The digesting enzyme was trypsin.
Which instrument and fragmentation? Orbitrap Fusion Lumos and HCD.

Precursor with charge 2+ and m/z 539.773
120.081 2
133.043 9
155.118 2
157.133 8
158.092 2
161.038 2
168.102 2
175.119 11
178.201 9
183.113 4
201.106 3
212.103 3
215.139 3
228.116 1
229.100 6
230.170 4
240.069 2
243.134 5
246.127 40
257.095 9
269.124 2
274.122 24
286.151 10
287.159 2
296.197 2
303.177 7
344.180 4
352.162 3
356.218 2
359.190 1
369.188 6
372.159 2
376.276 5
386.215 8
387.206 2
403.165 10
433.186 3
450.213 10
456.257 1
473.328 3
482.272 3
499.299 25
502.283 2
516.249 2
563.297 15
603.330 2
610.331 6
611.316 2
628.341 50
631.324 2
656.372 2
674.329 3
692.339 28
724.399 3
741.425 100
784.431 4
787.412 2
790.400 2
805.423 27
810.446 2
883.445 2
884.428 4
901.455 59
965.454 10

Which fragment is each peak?
y1 +R: 175.119
y2 +Q: 303.177
y3 +M(ox): 450.213
y4 +I: 563.297
y5 +E: 692.339
y6 +L: 805.423
y7 +C(cam): 965.454
b2 +IC(cam): 274.122
b3 +L: 387.206
b4 +E: 516.249
y1-17: 158.092
y2-17: 286.151
y3-64: 386.215
y3-17: 433.186
y4-64: 499.299
y5-64: 628.341
y5-18: 674.329
y6-64: 741.425
y6-18: 787.412
y7-64: 901.455
b5-18: 611.316
a2: 246.127
int(LEI): 356.218
int(C(cam)LE): 403.165
imm. C(cam): 133.043

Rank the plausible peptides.
IC(cam)LEIM(ox)QR (confident, 99%)

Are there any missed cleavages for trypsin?
It has none.

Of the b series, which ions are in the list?
b2, b3 and b4.